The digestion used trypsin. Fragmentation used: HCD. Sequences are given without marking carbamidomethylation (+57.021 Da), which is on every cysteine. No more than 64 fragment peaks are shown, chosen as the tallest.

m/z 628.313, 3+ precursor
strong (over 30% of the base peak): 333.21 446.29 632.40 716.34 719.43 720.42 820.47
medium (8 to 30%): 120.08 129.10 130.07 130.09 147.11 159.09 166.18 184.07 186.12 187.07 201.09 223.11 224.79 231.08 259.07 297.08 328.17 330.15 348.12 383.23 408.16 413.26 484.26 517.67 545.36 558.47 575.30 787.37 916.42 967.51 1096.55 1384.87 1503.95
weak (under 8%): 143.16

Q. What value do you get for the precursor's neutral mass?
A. From (m/z − 1.00728) × 3 we get 1881.917 Da.

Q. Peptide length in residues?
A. 17 residues long.

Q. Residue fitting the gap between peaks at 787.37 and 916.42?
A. Gap 129.05: glutamate (E), residue mass 129.04.

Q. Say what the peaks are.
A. y(1)-H2O+ 129.10, y(1)-NH3+ 130.09, y(1)+ 147.11, immonium W 159.09, internal-AE 201.09, b(3)+ 330.15, y(3)+ 333.21, internal-AEM(ox) 348.12, y(4)+ 446.29, y(9)++ 484.26, y(5)+ 545.36, y(11)-H2O++ 575.30, y(6)+ 632.40, b(6)+ 716.34, y(7)+ 719.43, b(7)+ 787.37, y(8)+ 820.47, b(8)+ 916.42, y(9)+ 967.51, y(10)+ 1096.55

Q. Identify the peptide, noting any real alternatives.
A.
1. MPTSWLAEM(ox)TSSVISVK: 0.99

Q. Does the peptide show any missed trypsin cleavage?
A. No missed cleavages.

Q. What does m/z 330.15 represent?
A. m/z 330.15 = b(3)+; the first 3 residues (MPT), charge 1+.

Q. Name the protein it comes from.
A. Coxsackievirus and adenovirus receptor (CXADR, P78310), residues 184 to 200.

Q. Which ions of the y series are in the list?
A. y1, y3, y4, y5, y6, y7, y8, y9 and y10.